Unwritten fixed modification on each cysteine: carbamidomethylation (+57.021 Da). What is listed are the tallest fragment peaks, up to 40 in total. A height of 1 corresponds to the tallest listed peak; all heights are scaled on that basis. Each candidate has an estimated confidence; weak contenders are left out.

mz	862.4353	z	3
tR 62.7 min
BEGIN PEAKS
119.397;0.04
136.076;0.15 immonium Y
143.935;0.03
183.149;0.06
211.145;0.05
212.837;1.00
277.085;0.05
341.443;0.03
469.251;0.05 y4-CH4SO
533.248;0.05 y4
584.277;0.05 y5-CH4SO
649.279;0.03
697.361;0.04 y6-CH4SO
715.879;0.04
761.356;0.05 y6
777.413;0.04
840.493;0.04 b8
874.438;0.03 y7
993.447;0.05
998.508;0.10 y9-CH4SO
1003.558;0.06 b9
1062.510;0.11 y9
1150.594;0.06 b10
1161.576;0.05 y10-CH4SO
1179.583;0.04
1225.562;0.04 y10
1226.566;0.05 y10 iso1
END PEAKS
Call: KQAQIASLYM(+15.99)PLYGMLLDNM(+15.99)PR
Certainty: highly likely
Modifications: oxidation on M10 and oxidation on M20; Formula: C114H185N29O33S3; Monoisotopic mass: 2584.2852 Da; Mass error: -0.4 ppm; Explained intensity: 39%; Cleavages seen: 8 of 21; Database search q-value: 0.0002; Species: Homo sapiens; Measured neutral mass: 2584.284 Da

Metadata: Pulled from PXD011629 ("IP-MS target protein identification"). For digestion, trypsin was used. Which fragmentation method? HCD.